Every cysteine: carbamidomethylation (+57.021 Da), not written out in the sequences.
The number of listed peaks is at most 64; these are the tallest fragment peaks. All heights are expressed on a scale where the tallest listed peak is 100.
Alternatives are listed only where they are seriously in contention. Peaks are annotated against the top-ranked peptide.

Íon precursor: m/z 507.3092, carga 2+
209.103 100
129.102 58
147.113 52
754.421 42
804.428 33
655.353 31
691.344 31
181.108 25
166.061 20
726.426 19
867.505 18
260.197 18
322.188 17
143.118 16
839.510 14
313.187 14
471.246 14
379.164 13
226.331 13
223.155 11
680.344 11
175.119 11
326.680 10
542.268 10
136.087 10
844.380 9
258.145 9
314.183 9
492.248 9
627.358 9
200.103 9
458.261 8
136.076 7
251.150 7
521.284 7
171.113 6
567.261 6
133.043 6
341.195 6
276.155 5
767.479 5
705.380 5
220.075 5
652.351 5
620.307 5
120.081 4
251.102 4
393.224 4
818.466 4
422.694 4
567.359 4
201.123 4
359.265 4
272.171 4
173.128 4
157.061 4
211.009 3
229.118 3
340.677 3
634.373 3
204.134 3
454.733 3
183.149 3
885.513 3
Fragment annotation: 147.113 y_1; 260.197 y_2; 359.265 y_3; 542.268 b_5; 655.353 b_6; 754.421 b_7; 867.505 b_8; 129.102 y_1-H2O; 627.358 a_6; 726.426 a_7; 839.510 a_8
Plausible peptides:
- ERAQGIVLK	strong
Modifications: none
Molecular formula: C44H80N14O13
Theoretical neutral mass: 1012.6029 Da
Bond coverage: 4 of 8
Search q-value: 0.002
Protein's organism: Rattus norvegicus
Observed mass: 1012.604 Da
Residues whose order the peaks leave open: E1-G5

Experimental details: Material from Rattus norvegicus was analysed. Experimental condition: strain: Brown Norway; material: visual cortex. Proteolysis was carried out with trypsin. The instrument was Orbitrap Exploris 480.